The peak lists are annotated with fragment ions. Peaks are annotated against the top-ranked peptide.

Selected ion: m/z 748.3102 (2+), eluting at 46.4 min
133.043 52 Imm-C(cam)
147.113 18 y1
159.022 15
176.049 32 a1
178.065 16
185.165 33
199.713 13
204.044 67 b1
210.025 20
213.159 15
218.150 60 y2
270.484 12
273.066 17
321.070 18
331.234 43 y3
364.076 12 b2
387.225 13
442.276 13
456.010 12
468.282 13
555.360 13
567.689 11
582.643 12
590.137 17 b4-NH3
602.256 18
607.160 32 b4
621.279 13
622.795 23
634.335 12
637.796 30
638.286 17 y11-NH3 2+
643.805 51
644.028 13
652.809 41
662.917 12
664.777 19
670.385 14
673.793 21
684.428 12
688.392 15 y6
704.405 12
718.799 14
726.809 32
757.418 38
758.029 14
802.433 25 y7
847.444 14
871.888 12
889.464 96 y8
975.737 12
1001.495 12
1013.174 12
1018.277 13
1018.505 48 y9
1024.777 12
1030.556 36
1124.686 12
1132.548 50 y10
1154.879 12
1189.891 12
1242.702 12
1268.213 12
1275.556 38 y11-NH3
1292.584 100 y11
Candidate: (carb)-C(cam)C(cam)NESNDELLAK (strong)
Modifications: carbamylation on the N-terminus, carbamidomethylation on C1 and carbamidomethylation on C2
Formula: C57H94N18O25S2
Calculated mass: 1494.6079 Da
Share of listed intensity explained: 47%
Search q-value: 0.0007
Protein match: Ferredoxin, iron-sulfur cluster-binding protein (fdx1, A0A916KLL7)
Taxon: Dehalococcoides mccartyi
Stretches of unproven order: D7-L9

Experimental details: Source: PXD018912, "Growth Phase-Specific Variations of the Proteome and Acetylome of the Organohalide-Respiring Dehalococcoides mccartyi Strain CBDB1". Species: Dehalococcoides mccartyi CBDB1. Conditions of this sample: strain: CBDB1; material: cells; medium: carbonate-buffered synthetic medium with acetate, hydrogen and 1,2,3-trichlorobenzene. Cleavage enzyme: trypsin.